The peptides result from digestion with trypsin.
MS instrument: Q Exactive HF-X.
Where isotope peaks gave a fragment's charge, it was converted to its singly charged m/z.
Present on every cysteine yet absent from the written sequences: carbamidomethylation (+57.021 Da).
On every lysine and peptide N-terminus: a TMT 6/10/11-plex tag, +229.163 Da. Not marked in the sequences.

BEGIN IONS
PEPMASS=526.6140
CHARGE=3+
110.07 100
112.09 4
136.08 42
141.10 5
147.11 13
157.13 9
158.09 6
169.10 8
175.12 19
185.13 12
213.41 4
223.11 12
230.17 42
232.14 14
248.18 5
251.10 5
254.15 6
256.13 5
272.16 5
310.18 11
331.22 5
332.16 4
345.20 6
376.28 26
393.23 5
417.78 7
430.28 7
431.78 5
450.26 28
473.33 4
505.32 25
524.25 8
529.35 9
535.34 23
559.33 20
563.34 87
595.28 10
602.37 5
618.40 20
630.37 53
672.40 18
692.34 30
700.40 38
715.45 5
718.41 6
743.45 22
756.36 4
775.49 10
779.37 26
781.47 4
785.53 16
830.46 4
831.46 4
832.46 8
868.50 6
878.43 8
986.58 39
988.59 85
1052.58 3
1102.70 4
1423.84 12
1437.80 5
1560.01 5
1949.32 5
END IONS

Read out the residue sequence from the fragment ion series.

Since the precursor at m/z 526.6140 has charge 3+, its neutral mass is 1576.820 Da.

From a start of water plus a proton (19.018), the y ions read from the C-terminal end:
y1 175.12: +156.10 = R
y2 232.14: +57.02 = G
y4 524.25: +292.11 = possibly E + Y
y5 595.28: +71.03 = A
y6 692.34: +97.06 = P
y7 779.37: +87.03 = S
y8 878.43: +99.06 = V
MH+ exceeds the last y ion by 699.40, corresponding to a stretch that the mass alone does not identify

b ladder, read from the N-terminal end, beginning with a proton (1.007):
b1 393.23: +392.22 = Y with the terminal +229.16
b2 450.26: +57.03 = G
b3 563.34: +113.08 = L/I
b4 700.40: +137.06 = H

So far the sequence reads YGLHVSPA<gap 292.11>GR, with masses in place of the unread parts. Mass does not tell L from I, so L stands for either.

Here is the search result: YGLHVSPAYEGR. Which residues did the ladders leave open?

Gap 292.11 -> YE (292.106)
Peptide mass: 1576.820 Da (calculated).

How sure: 0.99
Matched peaks:
* 110.07 = immonium H
* 563.34 = b3
* 230.17 = tag ion
* 136.08 = immonium Y
* 700.40 = b4
* 692.34 = y6
* 450.26 = b2
* 779.37 = y7
* 535.34 = a3
* 175.12 = y1
* 672.40 = a4
* 232.14 = y2
* 595.28 = y5
* 524.25 = y4
* 169.10 = int(PA)
* 878.43 = y8
* 158.09 = y1-NH3
* 256.13 = int(SPA)
* 141.10 = int(PA-CO)
* 393.23 = b1
* 112.09 = immonium R-NH3
* 332.16 = int(PAY)